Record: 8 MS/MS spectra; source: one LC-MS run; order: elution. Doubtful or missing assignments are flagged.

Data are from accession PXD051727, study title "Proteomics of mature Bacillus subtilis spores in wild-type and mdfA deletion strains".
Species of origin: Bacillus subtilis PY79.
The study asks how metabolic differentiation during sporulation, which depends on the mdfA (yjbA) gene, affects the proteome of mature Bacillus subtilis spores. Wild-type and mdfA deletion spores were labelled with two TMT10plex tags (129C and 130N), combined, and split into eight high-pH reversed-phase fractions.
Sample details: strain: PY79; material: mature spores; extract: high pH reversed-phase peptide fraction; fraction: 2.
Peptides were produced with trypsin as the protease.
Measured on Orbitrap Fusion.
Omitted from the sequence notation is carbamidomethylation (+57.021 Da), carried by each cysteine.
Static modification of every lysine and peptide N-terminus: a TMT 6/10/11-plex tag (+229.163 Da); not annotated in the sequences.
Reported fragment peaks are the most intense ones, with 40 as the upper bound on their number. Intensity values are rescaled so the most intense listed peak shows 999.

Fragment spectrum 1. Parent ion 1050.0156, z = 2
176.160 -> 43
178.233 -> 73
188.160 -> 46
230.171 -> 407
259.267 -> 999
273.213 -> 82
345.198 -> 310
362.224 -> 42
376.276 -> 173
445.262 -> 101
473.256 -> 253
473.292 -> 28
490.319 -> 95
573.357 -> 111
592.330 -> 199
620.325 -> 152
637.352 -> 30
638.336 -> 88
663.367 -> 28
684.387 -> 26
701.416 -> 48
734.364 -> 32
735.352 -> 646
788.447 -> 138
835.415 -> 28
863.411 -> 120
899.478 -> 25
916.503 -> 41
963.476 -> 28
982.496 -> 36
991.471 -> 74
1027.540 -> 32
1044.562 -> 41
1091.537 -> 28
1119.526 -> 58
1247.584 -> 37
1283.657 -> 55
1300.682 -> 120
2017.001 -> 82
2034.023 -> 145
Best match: DQFN(deam)QQQQSQM(ox)NK, 95%
Assignments: 230.171 (whole tag); 345.198 (b1); 376.276 (y1); 445.262 (a2); 473.256 (b2); 473.292 (y2-NH3); 490.319 (y2); 573.357 (y3-CH4SO); 592.330 (a3); 620.325 (b3); 637.352 (y3); 701.416 (y4-CH4SO); 735.352 (b4); 788.447 (y5-CH4SO); 835.415 (y5-NH3); 863.411 (b5); 916.503 (y6-CH4SO); 963.476 (y6-NH3); 991.471 (b6); 1044.562 (y7-CH4SO); 1091.537 (y7-NH3); 1119.526 (b7); 1247.584 (b8); 1300.682 (y9-CH4SO)

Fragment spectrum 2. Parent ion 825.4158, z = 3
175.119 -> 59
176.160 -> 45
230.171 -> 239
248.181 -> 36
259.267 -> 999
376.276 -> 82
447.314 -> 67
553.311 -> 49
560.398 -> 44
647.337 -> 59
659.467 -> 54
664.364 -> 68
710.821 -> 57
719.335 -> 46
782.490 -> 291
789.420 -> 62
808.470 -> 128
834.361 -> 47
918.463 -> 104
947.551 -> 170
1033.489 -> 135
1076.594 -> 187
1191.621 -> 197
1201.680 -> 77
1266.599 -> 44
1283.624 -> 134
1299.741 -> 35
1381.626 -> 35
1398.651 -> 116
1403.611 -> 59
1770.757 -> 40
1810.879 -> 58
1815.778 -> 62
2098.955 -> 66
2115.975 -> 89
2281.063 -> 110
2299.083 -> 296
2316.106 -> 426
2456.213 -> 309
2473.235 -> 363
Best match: YRDNNYLDDEHEVIAK plus a sodium ion in place of a proton (+21.982 Da), site not determined, 90%
Assignments: 230.171 (whole tag); 376.276 (y1); 447.314 (y2); 560.398 (y3); 647.337 (b3-NH3); 659.467 (y4); 664.364 (b3); 947.551 (y6); 1076.594 (y7); 1191.621 (y8); 1266.599 (b8-NH3); 1283.624 (b8); 1381.626 (b9-NH3); 1398.651 (b9); 1810.879 (y13); 1815.778 (b12); 2098.955 (b15)

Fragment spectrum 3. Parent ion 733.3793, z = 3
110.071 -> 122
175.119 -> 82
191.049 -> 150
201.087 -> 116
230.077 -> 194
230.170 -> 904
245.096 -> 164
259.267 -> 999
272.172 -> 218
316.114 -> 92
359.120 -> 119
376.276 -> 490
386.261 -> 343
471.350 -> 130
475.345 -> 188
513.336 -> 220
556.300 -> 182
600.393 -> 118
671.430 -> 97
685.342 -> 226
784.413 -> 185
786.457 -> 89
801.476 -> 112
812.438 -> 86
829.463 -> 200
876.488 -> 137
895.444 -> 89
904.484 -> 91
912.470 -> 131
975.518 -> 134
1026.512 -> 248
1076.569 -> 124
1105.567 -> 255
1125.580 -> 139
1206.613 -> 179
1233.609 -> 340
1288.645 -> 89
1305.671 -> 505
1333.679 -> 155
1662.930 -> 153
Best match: RQENFAEEVM(ox)N(deam)QVK selected as M+1, 30%; alternatively RQENFAEEVM(ox)N(deam)Q(deam)VK, 20%; alternatively RQENFAEEVM(ox)NQ(deam)VK selected as M+1, 15%
Deamidation and a 13C precursor both add about 1 Da.
Assignments for the leading candidate: 230.170 (whole tag); 376.276 (y1); 475.345 (y2); 876.488 (a5); 904.484 (b5); 975.518 (b6); 1233.609 (b8)

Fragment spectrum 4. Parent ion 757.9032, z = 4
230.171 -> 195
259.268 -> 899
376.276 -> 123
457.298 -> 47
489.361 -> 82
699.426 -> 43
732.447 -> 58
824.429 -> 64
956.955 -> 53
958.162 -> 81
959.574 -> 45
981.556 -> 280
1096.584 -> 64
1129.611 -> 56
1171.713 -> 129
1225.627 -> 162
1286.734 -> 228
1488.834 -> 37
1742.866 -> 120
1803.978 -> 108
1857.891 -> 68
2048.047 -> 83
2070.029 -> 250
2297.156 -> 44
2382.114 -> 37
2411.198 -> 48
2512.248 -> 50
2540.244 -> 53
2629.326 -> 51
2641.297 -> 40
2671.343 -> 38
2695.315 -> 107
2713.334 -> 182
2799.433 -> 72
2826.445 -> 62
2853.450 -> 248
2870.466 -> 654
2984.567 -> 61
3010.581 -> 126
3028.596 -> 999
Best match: GLGIEKDDTTVTDEDVQNELK with a sodium ion in place of a proton (+21.982 Da); the site is not settled, 90%
Assignments: 230.171 (whole tag); 376.276 (y1); 457.298 (b3); 489.361 (y2); 699.426 (b5); 732.447 (y4); 959.574 (y6); 1096.584 (y7); 1171.713 (b7); 1225.627 (y8); 1286.734 (b8); 1488.834 (b10); 1742.866 (y13); 1803.978 (b13); 1857.891 (y14); 2070.029 (b15); 2297.156 (b17); 2411.198 (b18); 2512.248 (a19); 2540.244 (b19); 2629.326 (y19); 3028.596 (prec)

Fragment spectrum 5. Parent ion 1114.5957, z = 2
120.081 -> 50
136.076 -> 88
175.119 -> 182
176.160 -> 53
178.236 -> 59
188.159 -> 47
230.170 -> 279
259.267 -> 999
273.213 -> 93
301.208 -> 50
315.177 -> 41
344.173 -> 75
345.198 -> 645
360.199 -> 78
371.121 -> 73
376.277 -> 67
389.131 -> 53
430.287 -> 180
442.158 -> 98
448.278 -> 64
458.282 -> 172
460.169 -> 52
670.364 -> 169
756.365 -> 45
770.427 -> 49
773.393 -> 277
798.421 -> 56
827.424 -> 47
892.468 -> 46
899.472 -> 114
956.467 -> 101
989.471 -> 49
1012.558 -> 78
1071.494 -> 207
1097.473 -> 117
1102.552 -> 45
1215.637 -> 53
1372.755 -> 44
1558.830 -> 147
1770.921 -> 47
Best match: DLPDGATIILTN(deam)NVAEQGR selected as M+1, 90%
Assignments: 175.119 (y1); 230.170 (whole tag); 345.198 (b1); 360.199 (y3); 430.287 (a2); 458.282 (b2); 670.364 (b4); 756.365 (y7-NH3); 770.427 (a6); 773.393 (y7); 798.421 (b6); 899.472 (b7); 989.471 (y9); 1012.558 (b8); 1102.552 (y10); 1215.637 (y11)

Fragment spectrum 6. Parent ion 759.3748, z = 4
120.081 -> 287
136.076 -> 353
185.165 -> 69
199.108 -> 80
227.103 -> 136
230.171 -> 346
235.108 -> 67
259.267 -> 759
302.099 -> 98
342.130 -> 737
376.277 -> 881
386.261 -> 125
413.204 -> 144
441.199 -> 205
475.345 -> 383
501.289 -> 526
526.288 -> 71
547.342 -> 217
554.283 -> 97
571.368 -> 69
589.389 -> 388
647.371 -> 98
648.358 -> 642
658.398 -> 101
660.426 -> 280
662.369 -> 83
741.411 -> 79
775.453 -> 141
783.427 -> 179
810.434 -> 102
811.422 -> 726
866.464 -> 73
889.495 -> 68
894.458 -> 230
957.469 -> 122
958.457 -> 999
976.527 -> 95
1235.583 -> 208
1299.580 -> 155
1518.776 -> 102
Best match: GVN(deam)FYM(ox)PEDVLVADDFSNDANVK, 99%
Assignments: 120.081 (imm. F); 136.076 (imm. Y); 199.108 (PE-CO internal); 227.103 (PE internal); 230.171 (whole tag); 235.108 (FS internal); 302.099 (ADD internal); 342.130 (PED internal); 376.277 (y1); 386.261 (b2); 441.199 (PEDV internal); 475.345 (y2); 501.289 (b3); 554.283 (PEDVL internal); 589.389 (y3); 648.358 (b4); 660.426 (y4); 775.453 (y5); 783.427 (a5); 811.422 (b5); 889.495 (y6); 894.458 (b6-CH4SO); 958.457 (b6); 976.527 (y7); 1235.583 (b9-CH4SO); 1299.580 (b9)

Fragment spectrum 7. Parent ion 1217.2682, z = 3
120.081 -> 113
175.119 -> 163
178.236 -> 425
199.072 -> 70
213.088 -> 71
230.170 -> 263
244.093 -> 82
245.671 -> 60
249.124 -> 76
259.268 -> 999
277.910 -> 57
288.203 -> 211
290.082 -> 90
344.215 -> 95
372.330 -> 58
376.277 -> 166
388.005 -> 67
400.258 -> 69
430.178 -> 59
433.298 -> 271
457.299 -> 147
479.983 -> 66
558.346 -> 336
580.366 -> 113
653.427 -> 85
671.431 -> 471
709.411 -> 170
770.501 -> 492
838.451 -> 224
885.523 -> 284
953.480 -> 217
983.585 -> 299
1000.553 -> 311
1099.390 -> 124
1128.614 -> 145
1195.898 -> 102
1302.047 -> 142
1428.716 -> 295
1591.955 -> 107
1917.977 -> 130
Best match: NITIVDDQGNEQLCEVLFTFEN(deam)EEFGK selected as M+2, 90%
Assignments: 120.081 (imm. F); 230.170 (whole tag); 244.093 (DQ internal); 249.124 (FT internal); 290.082 (CE internal); 344.215 (b1); 376.277 (y1); 433.298 (y2); 457.299 (b2); 558.346 (b3); 580.366 (y3); 653.427 (b4-H2O); 671.431 (b4); 709.411 (y4); 770.501 (b5); 838.451 (y5); 885.523 (b6); 953.480 (y6); 1000.553 (b7); 1128.614 (b8); 1428.716 (b11)

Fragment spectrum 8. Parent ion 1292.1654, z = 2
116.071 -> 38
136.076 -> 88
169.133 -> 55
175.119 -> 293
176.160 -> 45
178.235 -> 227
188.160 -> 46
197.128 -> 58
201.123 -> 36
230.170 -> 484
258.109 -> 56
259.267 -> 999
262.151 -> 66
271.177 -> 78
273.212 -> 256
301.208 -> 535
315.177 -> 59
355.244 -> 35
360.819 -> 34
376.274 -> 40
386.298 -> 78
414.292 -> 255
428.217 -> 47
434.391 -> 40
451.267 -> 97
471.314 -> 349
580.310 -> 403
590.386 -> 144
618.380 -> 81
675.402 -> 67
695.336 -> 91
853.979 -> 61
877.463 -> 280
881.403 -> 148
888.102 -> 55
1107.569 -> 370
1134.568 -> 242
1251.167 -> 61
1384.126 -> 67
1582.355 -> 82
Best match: ALGFGSDQEILDLIGEN(deam)EYLR selected as M+1, 90%
Assignments: 136.076 (imm. Y); 175.119 (y1); 230.170 (whole tag); 258.109 (QE internal); 271.177 (y2-NH3); 273.212 (a1); 301.208 (b1); 386.298 (a2); 414.292 (b2); 451.267 (y3); 471.314 (b3); 580.310 (y4); 590.386 (a4); 618.380 (b4); 675.402 (b5); 695.336 (y5); 877.463 (b7); 881.403 (y7); 1107.569 (y9); 1134.568 (b9)